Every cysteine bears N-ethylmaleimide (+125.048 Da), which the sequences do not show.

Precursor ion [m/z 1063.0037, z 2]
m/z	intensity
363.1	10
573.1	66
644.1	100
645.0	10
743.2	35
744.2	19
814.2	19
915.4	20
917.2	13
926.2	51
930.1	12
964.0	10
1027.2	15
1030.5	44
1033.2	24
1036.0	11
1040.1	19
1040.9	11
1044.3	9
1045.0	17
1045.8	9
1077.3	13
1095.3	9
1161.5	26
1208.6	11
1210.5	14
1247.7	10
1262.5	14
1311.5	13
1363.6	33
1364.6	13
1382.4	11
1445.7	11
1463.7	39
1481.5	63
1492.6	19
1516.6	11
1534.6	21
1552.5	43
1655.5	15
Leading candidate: DGTPVYETTMDTAVAPLSEK
Match probability: 99%
Modifications: none | Molecular formula: C91H145N21O35S | Theoretical neutral mass: 2123.9933 Da | Precursor error: -0.2 ppm | Intensity explained: 73% | Backbone bonds with an ion: 13 of 19 | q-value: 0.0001 | Precursor neutral mass: 2123.993 Da | Order not fixed by the main ion series: D1-T3, P4-V5, P16-L17, S18-K20
Peak assignments:
363.1	10	y3
573.1	66	y5
644.1	100	y6
645.0	10	y6 13C
743.2	35	y7
744.2	19	?
814.2	19	y8
915.4	20	y9
917.2	13	?
926.2	51	y17++
930.1	12	?
964.0	10	?
1027.2	15	?
1030.5	44	y10
1033.2	24	?
1036.0	11	?
1040.1	19	?
1040.9	11	?
1044.3	9	?
1045.0	17	?
1045.8	9	?
1077.3	13	b10-H2O
1095.3	9	b10
1161.5	26	y11
1208.6	11	?
1210.5	14	b11
1247.7	10	?
1262.5	14	y12
1311.5	13	b12
1363.6	33	y13
1364.6	13	y13 13C
1382.4	11	b13
1445.7	11	?
1463.7	39	?
1481.5	63	b14
1492.6	19	y14
1516.6	11	?
1534.6	21	b15-H2O
1552.5	43	b15
1655.5	15	y15

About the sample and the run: Cleavage enzyme: trypsin. Mass spectrometer: Orbitrap Fusion Lumos. Fragmentation method: CID. Fragments were measured at unit resolution, so match them within 0.5 m/z.